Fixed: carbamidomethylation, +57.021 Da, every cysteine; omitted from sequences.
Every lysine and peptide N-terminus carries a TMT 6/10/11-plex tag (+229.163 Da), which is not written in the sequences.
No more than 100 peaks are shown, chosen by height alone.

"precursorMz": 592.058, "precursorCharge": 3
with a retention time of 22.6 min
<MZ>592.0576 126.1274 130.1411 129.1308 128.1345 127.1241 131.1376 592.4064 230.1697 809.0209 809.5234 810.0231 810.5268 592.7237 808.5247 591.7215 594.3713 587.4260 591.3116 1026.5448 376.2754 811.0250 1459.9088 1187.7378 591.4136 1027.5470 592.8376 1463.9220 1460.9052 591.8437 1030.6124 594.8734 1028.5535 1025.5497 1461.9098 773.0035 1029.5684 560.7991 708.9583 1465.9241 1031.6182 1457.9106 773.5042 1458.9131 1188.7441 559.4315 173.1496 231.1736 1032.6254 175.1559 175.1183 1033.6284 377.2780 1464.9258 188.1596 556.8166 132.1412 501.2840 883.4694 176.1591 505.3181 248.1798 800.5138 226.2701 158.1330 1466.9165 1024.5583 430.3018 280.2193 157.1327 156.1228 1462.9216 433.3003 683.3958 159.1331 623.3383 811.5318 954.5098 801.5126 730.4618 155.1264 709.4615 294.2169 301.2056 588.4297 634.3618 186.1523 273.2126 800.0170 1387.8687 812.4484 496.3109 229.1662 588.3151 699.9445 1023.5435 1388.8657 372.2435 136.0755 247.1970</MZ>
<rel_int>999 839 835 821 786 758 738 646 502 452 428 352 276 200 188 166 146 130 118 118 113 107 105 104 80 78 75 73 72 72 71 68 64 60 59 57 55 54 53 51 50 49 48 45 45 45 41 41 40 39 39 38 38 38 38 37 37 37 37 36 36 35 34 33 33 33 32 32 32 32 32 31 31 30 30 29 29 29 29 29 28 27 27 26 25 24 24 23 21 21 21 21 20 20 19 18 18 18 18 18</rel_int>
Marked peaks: y1 = 376.2754 | y2 = 505.3181 | y3 = 634.3618 | y4 2+ = 496.3109 | y6 = 1187.7378 | y6 2+ = 594.3713 | b1 = 587.4260 | b1 2+ = 294.2169 | b6 2+ = 699.9445 | a1 = 559.4315 | precursor 3+ = 592.0576 | cleaved tag = 230.1697 | tag reporter = 126.1274 | tag reporter = 127.1241 | tag reporter = 128.1345 | tag reporter = 129.1308 | tag reporter = 130.1411 | tag reporter = 131.1376 | tag reporter 13C = 132.1412 | cleaved tag 13C = 231.1736 | y1 13C = 377.2780 | b1 13C = 588.4297 | y6 2+ 13C = 594.8734 | y6 13C = 1188.7441
Best hit: KPVKEEK
Confidence: 0.98
PTMs: only the fixed ones | Elemental formula: C70[13C]16H148N14[15N]4O20 | Share of listed intensity explained: 56% | Cleavages seen: 5 of 6 | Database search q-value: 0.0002 | Observed mass: 1773.152 Da | Order not fixed by the main ion series: P2-V3

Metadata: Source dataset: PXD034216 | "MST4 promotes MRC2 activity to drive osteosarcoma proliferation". Species sampled: Homo sapiens. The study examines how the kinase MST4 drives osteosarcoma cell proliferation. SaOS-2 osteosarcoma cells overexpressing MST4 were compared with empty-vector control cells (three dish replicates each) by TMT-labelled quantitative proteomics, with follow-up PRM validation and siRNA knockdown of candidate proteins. Recorded for this sample: strain: SaOS-2; material: osteosarcoma cells; tmt mix: MST4 overexpression and empty vector control, three replicates each. Peptides were generated by digestion with trypsin. Which instrument and fragmentation? Orbitrap Fusion and HCD.